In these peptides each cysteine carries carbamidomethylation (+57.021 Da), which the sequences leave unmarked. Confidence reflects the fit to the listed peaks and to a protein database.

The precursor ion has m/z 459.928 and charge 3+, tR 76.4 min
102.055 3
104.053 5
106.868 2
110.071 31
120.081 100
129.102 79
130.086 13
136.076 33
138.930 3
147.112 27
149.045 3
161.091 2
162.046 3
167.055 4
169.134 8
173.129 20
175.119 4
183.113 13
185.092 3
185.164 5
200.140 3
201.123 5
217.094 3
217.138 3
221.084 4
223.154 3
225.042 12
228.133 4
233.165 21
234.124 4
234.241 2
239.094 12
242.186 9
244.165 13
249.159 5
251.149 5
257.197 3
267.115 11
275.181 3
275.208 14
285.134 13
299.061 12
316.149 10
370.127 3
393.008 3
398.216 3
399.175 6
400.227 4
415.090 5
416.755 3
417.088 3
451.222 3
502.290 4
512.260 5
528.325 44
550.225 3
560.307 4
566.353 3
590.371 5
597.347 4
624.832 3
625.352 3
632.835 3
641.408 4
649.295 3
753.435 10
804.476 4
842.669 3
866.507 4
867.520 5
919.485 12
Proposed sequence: LNFHLYMALKK, probability 99%
Modified residues: none
Formula: C66H104N16O14S
Theoretical neutral mass: 1376.7639 Da
Protein's organism: Homo sapiens
Order not shown by the fragments: M7-L9
Fragment ions:
Imm-M	104.053
Imm-H	110.071
Imm-F	120.081
y1-H2O	129.102
y1-NH3	130.086
Imm-Y	136.076
y1	147.112
a2	200.140
b2	228.133
y2-H2O	257.197
y2	275.208
internal FHL	398.216
internal NFH	399.175
b7-H2O 2+	451.222
y8 2+	502.290
b4	512.260
y5	590.371
a5	597.347
b5	625.352
y10 2+	632.835
y6	753.435
y7	866.507

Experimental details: The specimen is from Homo sapiens. Experimental condition: material: cultured cells; fraction: HILIC fraction 9. Peptides were generated by digestion with trypsin. Ion dissociation was performed by HCD.